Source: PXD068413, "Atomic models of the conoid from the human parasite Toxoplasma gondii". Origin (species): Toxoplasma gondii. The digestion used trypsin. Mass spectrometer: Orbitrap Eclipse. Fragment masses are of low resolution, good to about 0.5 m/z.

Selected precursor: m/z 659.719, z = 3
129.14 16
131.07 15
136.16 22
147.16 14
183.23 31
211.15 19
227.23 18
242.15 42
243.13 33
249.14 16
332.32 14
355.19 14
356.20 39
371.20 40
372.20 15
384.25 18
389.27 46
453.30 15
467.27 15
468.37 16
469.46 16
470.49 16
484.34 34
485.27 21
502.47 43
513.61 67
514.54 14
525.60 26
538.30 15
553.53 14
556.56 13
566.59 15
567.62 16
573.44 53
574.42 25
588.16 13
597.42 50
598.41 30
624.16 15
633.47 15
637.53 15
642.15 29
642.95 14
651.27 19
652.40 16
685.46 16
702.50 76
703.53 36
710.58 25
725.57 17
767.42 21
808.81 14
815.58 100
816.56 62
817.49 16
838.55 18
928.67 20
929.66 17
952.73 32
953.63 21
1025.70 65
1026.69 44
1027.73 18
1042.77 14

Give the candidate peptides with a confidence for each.
IQEIILGANPLLEAIGNAK, almost certain, 99%

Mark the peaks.
y8 (815.58) | y7 (702.50) | y10++ (513.61) | y10 (1025.70) | y8 M+1 (816.56) | y6 (573.44) | b5 (597.42) | y4 (389.27) | y10 M+1 (1026.69) | y5 (502.47) | b2 (242.15) | b3 (371.20) | y7 M+1 (703.53) | b4 (484.34) | b9 (952.73) | b10++ (525.60) | b6 (710.58) | y6 M+1 (574.42) | b7 (767.42) | b9 M+1 (953.63) | y9 (928.67) | b8 (838.55) | y7-NH3 (685.46) | y1 (147.16) | y3 (332.32)

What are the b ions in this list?
b2, b3, b4, b5, b6, b7, b8, b9 and b10.